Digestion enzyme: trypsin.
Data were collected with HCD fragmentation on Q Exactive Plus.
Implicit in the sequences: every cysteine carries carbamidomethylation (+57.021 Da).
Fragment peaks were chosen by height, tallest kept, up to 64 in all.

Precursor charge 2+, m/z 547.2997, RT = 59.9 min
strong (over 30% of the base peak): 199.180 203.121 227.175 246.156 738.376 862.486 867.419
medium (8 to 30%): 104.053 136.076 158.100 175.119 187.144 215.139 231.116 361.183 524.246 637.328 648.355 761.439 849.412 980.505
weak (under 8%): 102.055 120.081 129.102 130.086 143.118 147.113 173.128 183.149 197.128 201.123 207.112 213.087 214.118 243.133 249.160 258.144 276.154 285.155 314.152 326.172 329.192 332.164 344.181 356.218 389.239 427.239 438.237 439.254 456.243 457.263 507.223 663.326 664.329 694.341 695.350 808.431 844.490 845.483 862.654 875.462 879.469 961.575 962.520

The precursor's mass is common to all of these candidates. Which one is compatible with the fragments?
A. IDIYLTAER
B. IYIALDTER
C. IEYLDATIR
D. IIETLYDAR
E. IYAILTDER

D, i.e. IIETLYDAR. Per candidate, the matched b and y ions number 2 for A, 2 for B, 3 for C, 11 for D and 2 for E.

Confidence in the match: 99%
Fragment annotation: 102.055 is imm E; 136.076 is imm Y; 175.119 is y1+; 187.144 is int. TL-CO; 197.128 is int. TL-H2O; 199.180 is a2+; 215.139 is int. TL; 227.175 is b2+; 243.133 is int. IE; 246.156 is y2+; 326.172 is int. IET-H2O; 344.181 is int. IET; 356.218 is b3+; 361.183 is y3+; 439.254 is b4-H2O+; 457.263 is b4+; 507.223 is y4-NH3+; 524.246 is y4+; 637.328 is y5+; 738.376 is y6+; 849.412 is y7-H2O+; 867.419 is y7+; 980.505 is y8+